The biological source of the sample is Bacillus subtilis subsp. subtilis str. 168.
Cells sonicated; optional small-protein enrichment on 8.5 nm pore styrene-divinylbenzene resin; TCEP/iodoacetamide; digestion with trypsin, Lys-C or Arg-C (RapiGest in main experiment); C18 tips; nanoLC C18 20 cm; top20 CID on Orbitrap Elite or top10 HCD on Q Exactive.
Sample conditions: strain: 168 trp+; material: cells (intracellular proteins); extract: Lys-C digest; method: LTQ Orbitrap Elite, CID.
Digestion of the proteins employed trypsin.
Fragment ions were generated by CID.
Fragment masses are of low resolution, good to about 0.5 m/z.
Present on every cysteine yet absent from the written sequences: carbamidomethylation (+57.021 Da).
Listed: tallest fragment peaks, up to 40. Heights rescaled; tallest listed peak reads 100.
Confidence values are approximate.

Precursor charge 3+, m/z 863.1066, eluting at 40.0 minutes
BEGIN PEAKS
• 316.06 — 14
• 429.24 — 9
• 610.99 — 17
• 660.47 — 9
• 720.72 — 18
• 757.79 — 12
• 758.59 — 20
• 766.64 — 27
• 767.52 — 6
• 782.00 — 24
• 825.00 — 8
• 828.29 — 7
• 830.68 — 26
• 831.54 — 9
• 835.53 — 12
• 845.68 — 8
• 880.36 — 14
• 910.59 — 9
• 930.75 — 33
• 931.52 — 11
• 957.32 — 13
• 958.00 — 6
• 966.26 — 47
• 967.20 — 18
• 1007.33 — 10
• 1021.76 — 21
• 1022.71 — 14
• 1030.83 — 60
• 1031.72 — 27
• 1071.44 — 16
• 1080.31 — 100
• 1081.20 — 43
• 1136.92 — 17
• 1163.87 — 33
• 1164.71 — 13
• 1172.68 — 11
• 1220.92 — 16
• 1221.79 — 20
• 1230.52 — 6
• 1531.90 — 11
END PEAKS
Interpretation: DEAIVEATVKPVDASSLSDRIEDK
Probability correct: 90%
PTMs: none
Elemental formula: C109H183N29O43
Calculated monoisotopic mass: 2586.3025 Da
Bonds covered: 13 of 23
Protein match: Uncharacterized lipoprotein YcdA (ycdA, O34538)
Protein positions: 260-283
Precursor neutral mass: 2586.298 Da
Peak annotations:
b(3): 316.06
b(4): 429.24
y(11)++: 610.99
y(5): 660.47
y(20)+++: 720.72
y(14)++: 766.64
y(22)+++: 782.00
y(23)+++: 825.00
y(15)++: 830.68
y(16)++: 880.36
b(9)-H2O: 910.59
y(17)++: 930.75
y(18)++: 966.26
y(19)-H2O++: 1021.76
y(19)++: 1030.83
y(20)++: 1080.31
y(21)++: 1136.92
b(22)++: 1163.87
b(23)++ or y(11): 1220.92
y(14): 1531.90